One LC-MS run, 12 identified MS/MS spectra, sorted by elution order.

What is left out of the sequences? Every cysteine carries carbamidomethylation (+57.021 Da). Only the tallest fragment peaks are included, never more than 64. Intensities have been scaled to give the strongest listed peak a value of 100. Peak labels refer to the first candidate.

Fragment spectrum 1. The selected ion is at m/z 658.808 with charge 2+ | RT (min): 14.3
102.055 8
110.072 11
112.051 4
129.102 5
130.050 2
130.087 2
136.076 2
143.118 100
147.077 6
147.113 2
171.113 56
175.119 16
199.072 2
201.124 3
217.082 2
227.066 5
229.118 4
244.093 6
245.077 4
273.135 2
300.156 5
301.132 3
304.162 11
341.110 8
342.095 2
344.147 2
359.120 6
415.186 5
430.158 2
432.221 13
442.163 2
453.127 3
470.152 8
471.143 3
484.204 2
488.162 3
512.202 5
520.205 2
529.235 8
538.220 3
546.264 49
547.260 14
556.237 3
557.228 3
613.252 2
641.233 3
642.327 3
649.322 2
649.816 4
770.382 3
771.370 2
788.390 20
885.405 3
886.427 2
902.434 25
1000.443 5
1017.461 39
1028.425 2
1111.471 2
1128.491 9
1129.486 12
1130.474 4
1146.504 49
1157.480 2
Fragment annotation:
| m/z | ion |
|---|---|
| 175.119 | y1 +R |
| 304.162 | y2 +E |
| 432.221 | y3 +Q |
| 546.264 | y4 +N |
| 788.390 | y6 +EI |
| 902.434 | y7 +N |
| 1017.461 | y8 +D |
| 1146.504 | y9 +E |
| 171.113 | b2 +AV |
| 300.156 | b3 +E |
| 415.186 | b4 +D |
| 642.327 | y5-NH3 |
| 770.382 | y6-H2O |
| 1000.443 | y8-NH3 |
| 1128.491 | y9-H2O |
| 1129.486 | y9-NH3 |
| 512.202 | b5-NH3 |
| 143.118 | a2 |
| 201.124 | internal VE-CO |
| 217.082 | internal ED-CO |
| 227.066 | internal ED-H2O |
| 229.118 | internal VE |
| 244.093 | internal NE |
| 245.077 | internal ED |
| 341.110 | internal EDN-H2O |
| 344.147 | internal VED |
| 359.120 | internal EDN |
| 488.162 | internal EDNE |
| 102.055 | imm(E) |
| 547.260 | y4 13C |
| 1130.474 | y9-NH3 13C |
Candidate sequences:
#1 AVEDNEINQER | 99%
Explained intensity: 82%; Cleavages seen: 8 of 10; Precursor neutral mass: 1315.601 Da

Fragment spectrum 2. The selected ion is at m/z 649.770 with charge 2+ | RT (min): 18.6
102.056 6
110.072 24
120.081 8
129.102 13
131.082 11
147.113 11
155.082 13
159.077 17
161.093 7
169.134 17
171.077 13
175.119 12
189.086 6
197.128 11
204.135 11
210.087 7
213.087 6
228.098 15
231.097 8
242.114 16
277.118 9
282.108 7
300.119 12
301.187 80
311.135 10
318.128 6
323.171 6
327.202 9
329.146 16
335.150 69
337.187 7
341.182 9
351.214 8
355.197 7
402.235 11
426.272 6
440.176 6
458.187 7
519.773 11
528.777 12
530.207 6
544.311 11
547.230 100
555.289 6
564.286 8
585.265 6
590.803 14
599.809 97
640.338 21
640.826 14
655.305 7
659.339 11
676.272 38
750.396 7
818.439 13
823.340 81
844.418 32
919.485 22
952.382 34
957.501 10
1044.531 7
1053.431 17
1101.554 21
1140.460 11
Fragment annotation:
| m/z | ion |
|---|---|
| 175.119 | y1 +R |
| 335.150 | y2 +C |
| 547.230 | y4 +PD |
| 676.272 | y5 +E |
| 823.340 | y6 +F |
| 952.382 | y7 +E |
| 1053.431 | y8 +T |
| 1140.460 | y9 +S |
| 159.077 | b2 +AS |
| 530.207 | y4-NH3 |
| 228.098 | b3-H2O |
| 329.146 | b4-H2O |
| 458.187 | b5-H2O |
| 131.082 | a2 |
| 300.119 | internal STE-H2O |
| 318.128 | internal STE |
| 102.056 | imm(E) |
| 120.081 | imm(F) |
Candidate sequences:
#1 ASSTEFEPDCR | 99%
Explained intensity: 41%; Cleavages seen: 8 of 10; Precursor neutral mass: 1297.525 Da

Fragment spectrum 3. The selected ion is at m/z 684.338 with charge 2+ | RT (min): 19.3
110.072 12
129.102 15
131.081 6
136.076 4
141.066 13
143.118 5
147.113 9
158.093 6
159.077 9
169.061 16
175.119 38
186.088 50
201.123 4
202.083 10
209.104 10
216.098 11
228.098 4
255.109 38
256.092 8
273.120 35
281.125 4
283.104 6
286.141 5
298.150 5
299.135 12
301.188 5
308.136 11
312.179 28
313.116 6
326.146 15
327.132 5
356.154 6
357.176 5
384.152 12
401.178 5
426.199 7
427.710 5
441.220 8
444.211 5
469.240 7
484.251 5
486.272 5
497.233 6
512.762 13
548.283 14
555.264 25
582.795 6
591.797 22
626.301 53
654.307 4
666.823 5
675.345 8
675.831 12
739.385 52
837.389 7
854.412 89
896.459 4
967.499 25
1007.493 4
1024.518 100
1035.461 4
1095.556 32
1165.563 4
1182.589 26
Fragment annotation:
| m/z | ion |
|---|---|
| 175.119 | y1 +R |
| 312.179 | y2 +H |
| 441.220 | y3 +E |
| 555.264 | y4 +N |
| 626.301 | y5 +A |
| 739.385 | y6 +L |
| 854.412 | y7 +D |
| 427.710 | y7(2+) |
| 967.499 | y8 +L |
| 484.251 | y8(2+) |
| 1024.518 | y9 +G |
| 512.762 | y9(2+) |
| 1095.556 | y10 +A |
| 548.283 | y10(2+) |
| 1182.589 | y11 +S |
| 591.797 | y11(2+) |
| 186.088 | b2 +AN |
| 273.120 | b3 +S |
| 401.178 | b5 +AG |
| 837.389 | y7-NH3 |
| 1007.493 | y9-NH3 |
| 1165.563 | y11-NH3 |
| 582.795 | y11-H2O(2+) |
| 169.061 | b2-NH3 |
| 255.109 | b3-H2O |
| 256.092 | b3-NH3 |
| 326.146 | b4-H2O |
| 327.132 | b4-NH3 |
| 384.152 | b5-NH3 |
| 497.233 | b6-NH3 |
| 158.093 | a2 |
| 131.081 | internal SA-CO |
| 141.066 | internal SA-H2O |
| 159.077 | internal SA |
| 202.083 | internal NS |
| 216.098 | internal SAG |
| 286.141 | internal GLD |
| 357.176 | internal AGLD |
| 110.072 | imm(H) |
Candidate sequences:
#1 ANSAGLDLANEHR | 99%
Explained intensity: 83%; Cleavages seen: 11 of 12; Precursor neutral mass: 1366.661 Da

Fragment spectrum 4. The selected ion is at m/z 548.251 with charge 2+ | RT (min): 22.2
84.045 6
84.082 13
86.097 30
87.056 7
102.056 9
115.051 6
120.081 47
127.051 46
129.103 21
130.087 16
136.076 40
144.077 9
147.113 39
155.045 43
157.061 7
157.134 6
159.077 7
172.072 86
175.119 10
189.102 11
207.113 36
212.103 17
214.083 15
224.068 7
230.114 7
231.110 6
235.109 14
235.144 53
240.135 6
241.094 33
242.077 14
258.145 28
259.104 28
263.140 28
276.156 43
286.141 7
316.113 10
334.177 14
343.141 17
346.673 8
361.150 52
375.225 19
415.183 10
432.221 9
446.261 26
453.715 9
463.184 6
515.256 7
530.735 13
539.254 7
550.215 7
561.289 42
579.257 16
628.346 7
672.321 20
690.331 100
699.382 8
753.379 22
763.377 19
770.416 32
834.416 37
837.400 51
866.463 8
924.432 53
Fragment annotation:
| m/z | ion |
|---|---|
| 147.113 | y1 +K |
| 276.156 | y2 +E |
| 375.225 | y3 +V |
| 446.261 | y4 +A |
| 561.289 | y5 +D |
| 690.331 | y6 +E |
| 837.400 | y7 +F |
| 924.432 | y8 +S |
| 172.072 | b2 +GN |
| 259.104 | b3 +S |
| 129.103 | y1-H2O |
| 130.087 | y1-NH3 |
| 258.145 | y2-H2O |
| 672.321 | y6-H2O |
| 453.715 | y8-H2O(2+) |
| 155.045 | b2-NH3 |
| 241.094 | b3-H2O |
| 242.077 | b3-NH3 |
| 144.077 | a2 |
| 231.110 | a3 |
| 207.113 | internal SF-CO |
| 235.109 | internal SF |
| 286.141 | internal DAV |
| 316.113 | internal EDA |
| 415.183 | internal EDAV |
| 463.184 | internal FEDA |
| 84.045 | imm(E-H2O) |
| 84.082 | imm(K-NH3) |
| 87.056 | imm(N) |
| 102.056 | imm(E) |
| 120.081 | imm(F) |
Candidate sequences:
#1 GNSFEDAVEK | 99%
Explained intensity: 59%; Cleavages seen: 8 of 9; Precursor neutral mass: 1094.487 Da
Probable second peptide in the scan: VYAAIM[Oxidation]AADR/2 at m/z 548.78, with y1 175.119, b2 263.140, b3 334.177, y4 432.221, y5 579.257, y7 763.377, y8 834.416

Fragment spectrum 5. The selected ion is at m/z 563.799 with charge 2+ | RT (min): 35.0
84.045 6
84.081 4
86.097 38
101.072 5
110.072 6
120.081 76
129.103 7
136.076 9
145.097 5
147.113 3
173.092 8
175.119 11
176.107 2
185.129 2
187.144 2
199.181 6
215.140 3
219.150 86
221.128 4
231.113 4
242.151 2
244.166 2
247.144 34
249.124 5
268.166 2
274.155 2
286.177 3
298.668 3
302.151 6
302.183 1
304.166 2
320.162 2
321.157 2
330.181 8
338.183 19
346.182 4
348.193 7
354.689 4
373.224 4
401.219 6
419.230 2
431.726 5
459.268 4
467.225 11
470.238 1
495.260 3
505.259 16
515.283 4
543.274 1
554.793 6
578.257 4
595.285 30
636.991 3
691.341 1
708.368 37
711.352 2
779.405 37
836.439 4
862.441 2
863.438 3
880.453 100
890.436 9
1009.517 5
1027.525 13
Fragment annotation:
| m/z | ion |
|---|---|
| 175.119 | y1 +R |
| 338.183 | y2 +Y |
| 467.225 | y3 +E |
| 595.285 | y4 +Q |
| 708.368 | y5 +L |
| 354.689 | y5(2+) |
| 779.405 | y6 +A |
| 880.453 | y7 +T |
| 1027.525 | y8 +F |
| 247.144 | b2 +VF |
| 348.193 | b3 +T |
| 419.230 | b4 +A |
| 321.157 | y2-NH3 |
| 578.257 | y4-NH3 |
| 691.341 | y5-NH3 |
| 862.441 | y7-H2O |
| 431.726 | y7-H2O(2+) |
| 1009.517 | y8-H2O |
| 505.259 | y8-H2O(2+) |
| 330.181 | b3-H2O |
| 401.219 | b4-H2O |
| 219.150 | a2 |
| 554.793 | precursor-H2O(2+) |
| 145.097 | internal TA-CO |
| 173.092 | internal TA |
| 185.129 | internal AL |
| 221.128 | internal FT-CO |
| 231.113 | internal FT-H2O |
| 242.151 | internal LQ |
| 249.124 | internal FT |
| 268.166 | internal TAL-H2O |
| 286.177 | internal TAL |
| 302.151 | internal FTA-H2O |
| 320.162 | internal FTA |
| 84.045 | imm(E-H2O) |
| 86.097 | imm(L/I) |
| 101.072 | imm(Q) |
| 120.081 | imm(F) |
| 136.076 | imm(Y) |
Candidate sequences:
#1 VFTALQEYR | 99%
Explained intensity: 88%; Cleavages seen: 8 of 8; Precursor neutral mass: 1125.583 Da

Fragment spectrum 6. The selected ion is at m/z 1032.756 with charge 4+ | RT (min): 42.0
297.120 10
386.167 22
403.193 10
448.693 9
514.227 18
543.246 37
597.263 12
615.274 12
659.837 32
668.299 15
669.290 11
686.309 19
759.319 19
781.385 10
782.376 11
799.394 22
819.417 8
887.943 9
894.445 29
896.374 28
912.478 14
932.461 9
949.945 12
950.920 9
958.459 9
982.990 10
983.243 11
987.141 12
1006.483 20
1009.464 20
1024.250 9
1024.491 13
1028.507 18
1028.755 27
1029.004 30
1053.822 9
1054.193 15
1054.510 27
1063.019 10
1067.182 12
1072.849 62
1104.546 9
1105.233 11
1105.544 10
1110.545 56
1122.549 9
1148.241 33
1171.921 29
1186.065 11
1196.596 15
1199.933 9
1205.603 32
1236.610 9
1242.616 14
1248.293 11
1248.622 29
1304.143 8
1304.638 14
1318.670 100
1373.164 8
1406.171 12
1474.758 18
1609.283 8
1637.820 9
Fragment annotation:
| m/z | ion |
|---|---|
| 543.246 | y4 |
| 759.319 | y6 +TD |
| 896.374 | y7 +H |
| 448.693 | y7(2+) |
| 1009.464 | y8 +L |
| 1122.549 | y9 +I |
| 1318.670 | y11 +PV |
| 659.837 | y11(2+) |
| 1474.758 | y13 +GV |
| 1637.820 | y14 +Y |
| 819.417 | y14(2+) |
| 887.943 | y15(2+) +H |
| 1186.065 | y20(2+) |
| 987.141 | y26(3+) |
| 1072.849 | y29(3+) +GSI |
| 1110.545 | y30(3+) +L |
| 1148.241 | y31(3+) +I |
| 1171.921 | y32(3+) +A |
| 1205.603 | y33(3+) +T |
| 1248.293 | y34(3+) +Q |
| 386.167 | b4 |
| 514.227 | b5 +Q |
| 615.274 | b6 +T |
| 686.309 | b7 +A |
| 799.394 | b8 +I |
| 912.478 | b9 +L |
| 1104.546 | y9-H2O |
| 597.263 | b6-H2O |
| 668.299 | b7-H2O |
| 669.290 | b7-NH3 |
| 781.385 | b8-H2O |
| 782.376 | b8-NH3 |
| 1028.507 | precursor-NH3(4+) |
| 1028.755 | precursor-NH3(4+) 13C |
| 1029.004 | precursor-NH3(4+) 13C2 |
| 1105.544 | y9-H2O 13C |
| 1248.622 | y34(3+) 13C |
Candidate sequences:
#1 AEGQQTAILGSISGAHHVHQMAEHYGVPVILHTDHCAR | 99%
Explained intensity: 72%; Cleavages seen: 17 of 37; Precursor neutral mass: 4126.995 Da

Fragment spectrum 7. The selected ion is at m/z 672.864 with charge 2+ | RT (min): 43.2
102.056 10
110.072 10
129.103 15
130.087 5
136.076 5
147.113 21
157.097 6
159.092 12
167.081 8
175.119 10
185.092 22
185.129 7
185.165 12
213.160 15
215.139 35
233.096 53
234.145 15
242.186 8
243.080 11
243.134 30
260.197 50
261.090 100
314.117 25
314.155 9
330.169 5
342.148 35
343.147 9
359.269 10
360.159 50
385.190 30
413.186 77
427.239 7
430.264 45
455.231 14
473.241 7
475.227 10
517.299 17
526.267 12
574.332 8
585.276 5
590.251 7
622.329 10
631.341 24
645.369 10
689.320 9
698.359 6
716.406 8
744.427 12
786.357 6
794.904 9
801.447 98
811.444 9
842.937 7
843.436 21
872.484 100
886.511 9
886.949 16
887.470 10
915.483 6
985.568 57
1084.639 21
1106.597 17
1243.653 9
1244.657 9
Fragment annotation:
| m/z | ion |
|---|---|
| 147.113 | y1 +K |
| 234.145 | y2 +S |
| 430.264 | y4 +PV |
| 517.299 | y5 +S |
| 631.341 | y6 +N |
| 744.427 | y7 +L |
| 801.447 | y8 +G |
| 872.484 | y9 +A |
| 985.568 | y10 +L |
| 1084.639 | y11 +V |
| 261.090 | b2 +EM |
| 360.159 | b3 +V |
| 473.241 | b4 +L |
| 129.103 | y1-H2O |
| 130.087 | y1-NH3 |
| 243.080 | b2-H2O |
| 342.148 | b3-H2O |
| 455.231 | b4-H2O |
| 526.267 | b5-H2O |
| 102.056 | a1 |
| 233.096 | a2 |
| 157.097 | internal SP-CO |
| 167.081 | internal SP-H2O |
| 185.092 | internal SP |
| 185.129 | internal LA |
| 185.165 | internal VL-CO |
| 213.160 | internal VL |
| 343.147 | b3-H2O 13C |
Candidate sequences:
#1 EMVLAGLNSPVSK | 99%
Explained intensity: 60%; Cleavages seen: 10 of 12; Precursor neutral mass: 1343.713 Da
Probable second peptide in the scan: LESPGGMVHGYGLAASQLAR/3 at m/z 672.01, with y1 175.119, b2 243.134, b3 330.169, y5 574.332, y6 645.369, y7 716.406, y9 886.511, y11 1106.597, y12 1243.653

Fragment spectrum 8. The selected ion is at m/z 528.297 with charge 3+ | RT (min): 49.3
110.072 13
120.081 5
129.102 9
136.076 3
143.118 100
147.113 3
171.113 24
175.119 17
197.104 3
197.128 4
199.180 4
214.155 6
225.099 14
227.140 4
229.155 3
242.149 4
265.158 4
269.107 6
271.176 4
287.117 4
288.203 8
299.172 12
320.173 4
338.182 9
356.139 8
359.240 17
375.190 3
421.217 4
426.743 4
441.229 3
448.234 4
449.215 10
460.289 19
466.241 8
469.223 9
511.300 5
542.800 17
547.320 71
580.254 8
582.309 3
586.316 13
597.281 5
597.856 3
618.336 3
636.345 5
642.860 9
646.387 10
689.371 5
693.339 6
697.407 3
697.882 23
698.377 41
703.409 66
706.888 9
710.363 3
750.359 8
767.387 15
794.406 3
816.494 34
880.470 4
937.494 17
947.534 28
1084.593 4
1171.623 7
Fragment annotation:
| m/z | ion |
|---|---|
| 175.119 | y1 +R |
| 288.203 | y2 +I |
| 359.240 | y3 +A |
| 460.289 | y4 +T |
| 547.320 | y5 +S |
| 646.387 | y6 +V |
| 703.409 | y7 +G |
| 816.494 | y8 +L |
| 947.534 | y9 +M |
| 1084.593 | y10 +H |
| 542.800 | y10(2+) |
| 1171.623 | y11 +S |
| 586.316 | y11(2+) |
| 642.860 | y12(2+) +L |
| 706.888 | y13(2+) +Q |
| 171.113 | b2 +GL |
| 299.172 | b3 +Q |
| 636.345 | b6 +LSH |
| 767.387 | b7 +M |
| 880.470 | b8 +L |
| 937.494 | b9 +G |
| 265.158 | y5-H2O(2+) |
| 697.882 | y13-H2O(2+) |
| 698.377 | y13-NH3(2+) |
| 618.336 | b6-H2O |
| 750.359 | b7-NH3 |
| 375.190 | b7-H2O(2+) |
| 143.118 | a2 |
| 271.176 | a3 |
| 197.104 | internal SH-CO |
| 214.155 | internal LQ-CO |
| 225.099 | internal SH |
| 242.149 | internal LQ |
| 269.107 | internal HM |
| 320.173 | internal LSH-H2O |
| 338.182 | internal LSH |
| 356.139 | internal SHM |
| 466.241 | internal QLSH |
| 469.223 | internal LSHM |
| 110.072 | imm(H) |
Candidate sequences:
#1 GLQLSHMLGVSTAIR | 99%
Explained intensity: 86%; Cleavages seen: 13 of 14; Precursor neutral mass: 1581.869 Da

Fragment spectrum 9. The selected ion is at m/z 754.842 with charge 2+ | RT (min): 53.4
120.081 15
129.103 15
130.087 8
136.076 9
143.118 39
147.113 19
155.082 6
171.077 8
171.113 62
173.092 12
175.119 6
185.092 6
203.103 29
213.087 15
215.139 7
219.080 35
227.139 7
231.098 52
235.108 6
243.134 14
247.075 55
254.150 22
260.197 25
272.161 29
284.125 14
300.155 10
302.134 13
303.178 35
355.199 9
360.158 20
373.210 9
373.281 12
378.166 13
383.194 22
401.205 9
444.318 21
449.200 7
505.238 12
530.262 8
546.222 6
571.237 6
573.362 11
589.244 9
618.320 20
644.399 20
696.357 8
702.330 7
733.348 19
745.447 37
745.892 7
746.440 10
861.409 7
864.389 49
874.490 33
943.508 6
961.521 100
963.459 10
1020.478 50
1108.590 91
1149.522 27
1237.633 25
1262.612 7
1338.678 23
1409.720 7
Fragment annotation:
| m/z | ion |
|---|---|
| 175.119 | y1 +R |
| 303.178 | y2 +Q |
| 505.238 | y4 +SD |
| 618.320 | y5 +I |
| 733.348 | y6 +D |
| 864.389 | y7 +M |
| 963.459 | y8 +V |
| 1020.478 | y9 +G |
| 1149.522 | y10 +E |
| 1262.612 | y11 +L |
| 247.075 | b2 +DM |
| 360.158 | b3 +L |
| 546.222 | b5 +EG |
| 219.080 | a2 |
| 300.155 | internal LEG |
Candidate sequences:
#1 DMLEGVMDISDQR | 99%
Explained intensity: 28%; Cleavages seen: 10 of 12; Precursor neutral mass: 1507.669 Da
Probable second peptide in the scan: VATEFSETAEAILK/2 at m/z 754.90, with y1 147.113, b2 171.113, y2 260.197, b3 272.161, y3 373.281, b4 401.205, y4 444.318, y5 573.362, y6 644.399, y7 745.447, y8 874.490, y9 961.521, y10 1108.590, y11 1237.633, y12 1338.678, y13 1409.720

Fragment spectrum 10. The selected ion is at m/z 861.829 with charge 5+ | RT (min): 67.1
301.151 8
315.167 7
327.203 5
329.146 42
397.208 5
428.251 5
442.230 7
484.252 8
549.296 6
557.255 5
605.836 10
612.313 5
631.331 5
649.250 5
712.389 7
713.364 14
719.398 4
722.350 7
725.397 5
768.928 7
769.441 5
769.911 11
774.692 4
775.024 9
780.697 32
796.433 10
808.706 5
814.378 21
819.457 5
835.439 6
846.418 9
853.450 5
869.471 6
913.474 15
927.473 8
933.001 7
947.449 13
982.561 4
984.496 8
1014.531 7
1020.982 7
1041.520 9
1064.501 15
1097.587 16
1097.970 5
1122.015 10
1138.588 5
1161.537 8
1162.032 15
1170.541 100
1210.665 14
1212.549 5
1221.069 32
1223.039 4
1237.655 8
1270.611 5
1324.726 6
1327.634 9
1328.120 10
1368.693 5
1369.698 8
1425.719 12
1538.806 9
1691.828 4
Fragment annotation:
| m/z | ion |
|---|---|
| 484.252 | y4 |
| 612.313 | y5 +Q |
| 725.397 | y6 +L |
| 796.433 | y7 +A |
| 927.473 | y8 +M |
| 1041.520 | y9 +N |
| 1369.698 | y12 +NTL |
| 1691.828 | y16 |
| 846.418 | y16(2+) |
| 947.449 | y18(2+) +SD |
| 1020.982 | y19(2+) +F |
| 1064.501 | y20(2+) +S |
| 1122.015 | y21(2+) +D |
| 1170.541 | y22(2+) +P |
| 780.697 | y22(3+) |
| 1221.069 | y23(2+) +T |
| 814.378 | y23(3+) |
| 1270.611 | y24(2+) +V |
| 1327.634 | y25(2+) +N |
| 329.146 | b3 +DNV |
| 442.230 | b4 +L |
| 557.255 | b5 +D |
| 913.474 | b8 +LSR |
| 1138.588 | b10 +PQ |
| 1237.655 | b11 +V |
| 1368.693 | b12 +M |
| 1425.719 | b13 +G |
| 713.364 | b13(2+) |
| 1538.806 | b14 +I |
| 769.911 | b14(2+) |
| 933.001 | b17(2+) +LNV |
| 1161.537 | y22-H2O(2+) |
| 1162.032 | y22-NH3(2+) |
| 301.151 | a3 |
| 315.167 | internal NVT |
| 327.203 | internal NVL |
| 428.251 | internal LNVT |
| 649.250 | internal PDSFSD |
| 1328.120 | y25(2+) 13C |
Candidate sequences:
#1 DNVLDLSRPQVMGILNVTPDSFSDGGAHNTLNMALQHAEK | 99%
Explained intensity: 76%; Cleavages seen: 25 of 39; Precursor neutral mass: 4304.109 Da

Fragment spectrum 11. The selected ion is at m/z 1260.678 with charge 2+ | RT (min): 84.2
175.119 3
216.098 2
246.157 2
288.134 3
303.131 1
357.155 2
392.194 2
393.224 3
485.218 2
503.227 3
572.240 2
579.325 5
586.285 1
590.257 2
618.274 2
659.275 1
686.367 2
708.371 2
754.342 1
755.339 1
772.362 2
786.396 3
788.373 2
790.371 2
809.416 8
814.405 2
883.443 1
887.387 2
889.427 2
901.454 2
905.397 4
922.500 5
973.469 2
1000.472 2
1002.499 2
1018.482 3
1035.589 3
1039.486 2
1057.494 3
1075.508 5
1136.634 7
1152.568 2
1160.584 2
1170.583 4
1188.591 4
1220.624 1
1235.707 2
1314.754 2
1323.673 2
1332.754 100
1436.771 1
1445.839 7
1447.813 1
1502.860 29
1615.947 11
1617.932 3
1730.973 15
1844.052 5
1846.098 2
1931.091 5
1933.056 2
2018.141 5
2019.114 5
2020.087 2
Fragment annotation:
| m/z | ion |
|---|---|
| 175.119 | y1 +R |
| 246.157 | y2 +A |
| 393.224 | y3 +F |
| 579.325 | y5 +SV |
| 708.371 | y6 +E |
| 809.416 | y7 +T |
| 922.500 | y8 +I |
| 1035.589 | y9 +L |
| 1136.634 | y10 +T |
| 1235.707 | y11 +V |
| 1332.754 | y12 +P |
| 1445.839 | y13 +I |
| 1502.860 | y14 +G |
| 1615.947 | y15 +L |
| 1730.973 | y16 +D |
| 1844.052 | y17 +L |
| 1931.091 | y18 +S |
| 288.134 | b2 +WT |
| 503.227 | b4 +SQ |
| 590.257 | b5 +S |
| 790.371 | b7 +SL |
| 905.397 | b8 +D |
| 1018.482 | b9 +L |
| 1075.508 | b10 +G |
| 1188.591 | b11 +I |
| 1314.754 | y12-H2O |
| 357.155 | b3-H2O |
| 485.218 | b4-H2O |
| 659.275 | b6-H2O |
| 772.362 | b7-H2O |
| 887.387 | b8-H2O |
| 1000.472 | b9-H2O |
| 1057.494 | b10-H2O |
| 1170.583 | b11-H2O |
| 1160.584 | a11 |
| 216.098 | internal SQ |
| 303.131 | internal SQS |
Candidate sequences:
#1 WTSQSSLDLGIPVTLITESVFAR | 98%
Explained intensity: 83%; Cleavages seen: 19 of 22; Precursor neutral mass: 2519.341 Da

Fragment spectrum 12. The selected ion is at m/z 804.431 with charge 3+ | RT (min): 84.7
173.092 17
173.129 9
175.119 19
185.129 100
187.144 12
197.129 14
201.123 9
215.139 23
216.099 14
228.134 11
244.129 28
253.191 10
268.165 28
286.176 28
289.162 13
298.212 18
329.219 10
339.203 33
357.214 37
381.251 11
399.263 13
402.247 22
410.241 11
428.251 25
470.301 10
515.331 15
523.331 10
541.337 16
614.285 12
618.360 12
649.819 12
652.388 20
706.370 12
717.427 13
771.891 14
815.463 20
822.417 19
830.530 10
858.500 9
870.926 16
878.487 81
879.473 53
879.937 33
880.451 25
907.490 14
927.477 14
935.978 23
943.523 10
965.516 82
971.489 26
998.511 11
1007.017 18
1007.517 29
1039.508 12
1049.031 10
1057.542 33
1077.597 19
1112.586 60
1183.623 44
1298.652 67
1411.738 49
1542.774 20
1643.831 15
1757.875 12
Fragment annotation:
| m/z | ion |
|---|---|
| 175.119 | y1 +R |
| 289.162 | y2 +N |
| 402.247 | y3 +L |
| 515.331 | y4 +L |
| 652.388 | y5 +H |
| 878.487 | y7 +PE |
| 965.516 | y8 +S |
| 1112.586 | y9 +F |
| 1183.623 | y10 +A |
| 1298.652 | y11 +D |
| 1411.738 | y12 +L |
| 706.370 | y12(2+) |
| 1542.774 | y13 +M |
| 771.891 | y13(2+) |
| 1643.831 | y14 +T |
| 822.417 | y14(2+) |
| 1757.875 | y15 +N |
| 935.978 | y16(2+) +L |
| 971.489 | y17(2+) +A |
| 1007.017 | y18(2+) +A |
| 1057.542 | y19(2+) +T |
| 185.129 | b2 +IA |
| 298.212 | b3 +I |
| 399.263 | b4 +T |
| 470.301 | b5 +A |
| 541.337 | b6 +A |
| 870.926 | y15-NH3(2+) |
| 927.477 | y16-NH3(2+) |
| 998.511 | y18-NH3(2+) |
| 1049.031 | y19-NH3(2+) |
| 381.251 | b4-H2O |
| 523.331 | b6-H2O |
| 173.092 | internal TA |
| 187.144 | internal IT-CO |
| 197.129 | internal IT-H2O |
| 215.139 | internal IT |
| 216.099 | internal NT |
| 228.134 | internal LN |
| 244.129 | internal TAA |
| 268.165 | internal AIT-H2O |
| 286.176 | internal AIT |
| 357.214 | internal AITA |
| 1007.517 | y18(2+) 13C |
Candidate sequences:
#1 IAITAALNTMLDAFSPEHLLNR | 99%
Explained intensity: 76%; Cleavages seen: 19 of 21; Precursor neutral mass: 2410.271 Da

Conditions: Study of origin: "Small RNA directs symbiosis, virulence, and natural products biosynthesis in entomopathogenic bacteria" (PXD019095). Sampled organism(s): Photorhabdus laumondii. Cleavage enzyme: trypsin. The mass spectrometer was Q Exactive.